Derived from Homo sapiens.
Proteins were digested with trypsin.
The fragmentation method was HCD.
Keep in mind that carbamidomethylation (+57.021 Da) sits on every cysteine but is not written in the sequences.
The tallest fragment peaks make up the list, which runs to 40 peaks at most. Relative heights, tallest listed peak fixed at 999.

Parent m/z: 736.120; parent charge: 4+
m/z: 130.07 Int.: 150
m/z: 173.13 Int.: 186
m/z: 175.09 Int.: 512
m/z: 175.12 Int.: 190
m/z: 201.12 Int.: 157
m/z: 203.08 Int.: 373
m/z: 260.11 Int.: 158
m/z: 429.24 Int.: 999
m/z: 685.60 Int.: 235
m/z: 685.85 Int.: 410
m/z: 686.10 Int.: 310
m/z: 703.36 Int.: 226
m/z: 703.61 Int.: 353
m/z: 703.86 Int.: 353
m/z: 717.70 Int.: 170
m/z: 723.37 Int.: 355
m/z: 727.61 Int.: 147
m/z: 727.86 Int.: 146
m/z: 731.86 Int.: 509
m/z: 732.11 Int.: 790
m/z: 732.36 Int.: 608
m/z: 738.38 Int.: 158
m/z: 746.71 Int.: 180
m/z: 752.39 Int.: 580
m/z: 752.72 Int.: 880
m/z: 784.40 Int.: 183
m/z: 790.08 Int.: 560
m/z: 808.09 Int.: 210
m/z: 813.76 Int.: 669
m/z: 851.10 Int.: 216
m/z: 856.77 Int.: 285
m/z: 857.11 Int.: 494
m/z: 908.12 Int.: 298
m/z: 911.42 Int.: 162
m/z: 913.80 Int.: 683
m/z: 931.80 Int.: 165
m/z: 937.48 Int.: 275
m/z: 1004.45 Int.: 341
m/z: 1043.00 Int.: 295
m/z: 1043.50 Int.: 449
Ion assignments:
175.12,y1 +R
429.24,y7++
723.37,y19+++
752.39,y20+++ +S
790.08,y21+++ +L
813.76,y22+++ +A
856.77,y23+++ +E
913.80,y25+++ +GN
685.60,y25++++
937.48,y26+++ +A
703.36,y26++++
203.08,b2 +MA
260.11,b3 +G
1043.00,b20++
175.09,a2
731.86,parent-NH3++++
173.13,LS-CO internal
201.12,LS internal
685.85,y25++++ iso1
686.10,y25++++ iso2
703.61,y26++++ iso1
703.86,y26++++ iso2
732.11,parent-NH3++++ iso1
732.36,parent-NH3++++ iso2
752.72,y20+++ iso1
857.11,y23+++ iso1
1043.50,b20++ iso1
Plausible peptides:
  MAGNEALSPTSPFREGRPGEWRTPAAR (0.90)
Chemical formula: C126H197N41O39S
Calculated monoisotopic mass: 2940.4413 Da
Bonds covered: 10 of 26
Measured neutral mass: 2940.451 Da
Order taken from the database: P9-E20, W21-A26